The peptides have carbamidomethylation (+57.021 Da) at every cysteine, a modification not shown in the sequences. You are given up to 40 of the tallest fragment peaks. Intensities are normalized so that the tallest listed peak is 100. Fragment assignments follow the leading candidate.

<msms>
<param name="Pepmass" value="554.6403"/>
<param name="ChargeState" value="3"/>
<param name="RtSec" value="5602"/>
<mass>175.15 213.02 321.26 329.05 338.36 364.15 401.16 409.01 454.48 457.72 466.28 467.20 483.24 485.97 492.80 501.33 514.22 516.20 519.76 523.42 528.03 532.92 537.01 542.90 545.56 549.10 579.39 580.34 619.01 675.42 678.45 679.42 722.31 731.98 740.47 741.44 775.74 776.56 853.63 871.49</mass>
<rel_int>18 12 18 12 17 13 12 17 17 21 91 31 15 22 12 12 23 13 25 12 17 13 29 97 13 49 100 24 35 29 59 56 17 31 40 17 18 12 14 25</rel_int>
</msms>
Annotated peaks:
175.15: y1
338.36: y2
466.28: y4
579.39: y5
678.45: y6
731.98: y14^2+
483.24: b5
740.47: b8
871.49: b9
492.80: b10^2+
523.42: b6-17
467.20: y4 13C
580.34: y5 13C
741.44: b8 13C
Peptide matches: {"QAGLLGAEMLVIGAYR": "confident"}
Elemental formula: C74H124N20O21S
Precursor error: +1.2 ppm
Matched intensity: 44%
Bonds covered: 9 of 15
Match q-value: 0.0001
Observed mass: 1660.899 Da

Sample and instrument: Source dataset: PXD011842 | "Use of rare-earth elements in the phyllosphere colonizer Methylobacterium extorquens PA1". Species sampled: Methylorubrum extorquens PA1. Conditions of this sample: strain: PA1; material: bacterial cells; setting: in planta (Arabidopsis thaliana phyllosphere). Peptides were generated by digestion with trypsin. Fragmentation: HCD; instrument: Orbitrap Fusion. Low-resolution MS/MS; allow 0.5 m/z on fragment masses.